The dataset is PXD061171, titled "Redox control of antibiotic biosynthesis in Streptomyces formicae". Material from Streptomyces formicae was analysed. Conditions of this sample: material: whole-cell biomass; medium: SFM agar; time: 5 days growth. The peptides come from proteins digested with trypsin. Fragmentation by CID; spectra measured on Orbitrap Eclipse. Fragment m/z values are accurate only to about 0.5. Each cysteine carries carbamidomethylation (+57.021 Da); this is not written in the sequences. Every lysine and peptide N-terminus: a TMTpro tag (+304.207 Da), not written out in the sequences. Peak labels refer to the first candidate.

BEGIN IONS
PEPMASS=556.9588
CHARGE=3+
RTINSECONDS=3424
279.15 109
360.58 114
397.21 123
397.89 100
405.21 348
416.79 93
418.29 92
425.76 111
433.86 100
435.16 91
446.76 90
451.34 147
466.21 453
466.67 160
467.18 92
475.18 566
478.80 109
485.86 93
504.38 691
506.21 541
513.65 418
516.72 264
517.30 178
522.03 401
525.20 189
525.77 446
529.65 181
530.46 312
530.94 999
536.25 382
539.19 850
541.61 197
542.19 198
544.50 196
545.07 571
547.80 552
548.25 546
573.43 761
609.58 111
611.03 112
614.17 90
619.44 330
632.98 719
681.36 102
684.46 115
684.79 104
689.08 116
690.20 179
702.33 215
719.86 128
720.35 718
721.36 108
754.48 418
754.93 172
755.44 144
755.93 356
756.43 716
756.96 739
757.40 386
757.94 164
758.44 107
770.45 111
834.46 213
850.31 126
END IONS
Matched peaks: 405.21 y3, 475.18 b6++, 506.21 y4, 525.77 b7++, 619.44 y5, 632.98 b9++, 720.35 y6, 721.36 y6 iso1, 850.31 b5
Possible sequences:
  VTEDTVTLTDDR - 0.99
PTMs: only the fixed ones
Chemical formula: C63[13C]7H118N16[15N]2O28
Calculated mass: 1667.8538 Da
Explained intensity: 21%
Bond coverage: 5 of 11
Protein match: NADH dehydrogenase (KY5_0937, A0A291Q392)
Residues: 242-253
Protein's organism: Streptomyces formicae
Neutral mass: 1667.855 Da
Residues whose order the peaks leave open: V1-T5, D10-R12